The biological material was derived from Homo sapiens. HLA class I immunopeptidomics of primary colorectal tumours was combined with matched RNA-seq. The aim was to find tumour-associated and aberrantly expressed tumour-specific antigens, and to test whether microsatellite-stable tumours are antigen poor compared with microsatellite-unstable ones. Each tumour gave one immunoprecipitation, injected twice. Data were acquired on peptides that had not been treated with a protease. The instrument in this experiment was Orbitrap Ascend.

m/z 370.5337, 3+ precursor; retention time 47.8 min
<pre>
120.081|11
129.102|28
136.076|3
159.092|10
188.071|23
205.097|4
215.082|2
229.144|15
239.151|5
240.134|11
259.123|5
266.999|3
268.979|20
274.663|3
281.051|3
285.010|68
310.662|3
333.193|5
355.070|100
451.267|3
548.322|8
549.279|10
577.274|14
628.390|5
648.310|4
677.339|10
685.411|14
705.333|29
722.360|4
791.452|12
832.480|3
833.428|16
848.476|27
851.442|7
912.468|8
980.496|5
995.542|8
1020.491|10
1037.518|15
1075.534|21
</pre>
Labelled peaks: 451.267: y3 +LRY, 548.322: y4 +P, 274.663: y4²⁺, 791.452: y6 +SR, 848.476: y7 +G, 995.542: y8 +F, 120.081: imm. F, 136.076: imm. Y
Likeliest peptide: NFGSRPLRY
Assignment confidence: 90%
Other contenders: none close
Calculated mass: 1108.5778 Da | Precursor error: +1.3 ppm | Bonds covered: 5 of 8 | Source protein: E3 ubiquitin-protein ligase RNF123 (RNF123, Q5XPI4) | Position in protein: 248-256 | Organism: Homo sapiens